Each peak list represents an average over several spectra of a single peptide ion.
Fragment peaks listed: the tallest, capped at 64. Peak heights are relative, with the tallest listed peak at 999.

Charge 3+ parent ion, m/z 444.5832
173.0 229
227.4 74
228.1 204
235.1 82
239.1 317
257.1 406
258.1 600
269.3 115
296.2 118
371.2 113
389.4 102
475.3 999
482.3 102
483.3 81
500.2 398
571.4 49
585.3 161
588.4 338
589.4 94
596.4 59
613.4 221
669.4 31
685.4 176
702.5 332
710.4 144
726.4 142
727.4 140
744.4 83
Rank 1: QKEMLNLSLQK
Est. probability: 90%
Modifications: none | Explained intensity: 68% | Backbone bonds with an ion: 4 of 10 | Residues the ladder does not order: Q1-K2, E3-L5, S8-K11
Fragment ions:
173.0 229 none
227.4 74 none
228.1 204 none
235.1 82 none
239.1 317 b2-H2O
257.1 406 b2
258.1 600 y2-NH3
269.3 115 none
296.2 118 none
371.2 113 y3-NH3
389.4 102 none
475.3 999 y4
482.3 102 none
483.3 81 none
500.2 398 b4-NH3
571.4 49 y5-NH3
585.3 161 none
588.4 338 y5
589.4 94 y5 isotope
596.4 59 none
613.4 221 none
669.4 31 none
685.4 176 y6-NH3
702.5 332 y6
710.4 144 none
726.4 142 b6-H2O
727.4 140 none
744.4 83 b6

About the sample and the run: Sample from Escherichia coli. Fragmentation used: HCD. Expect fragment mass errors of up to 0.5 m/z.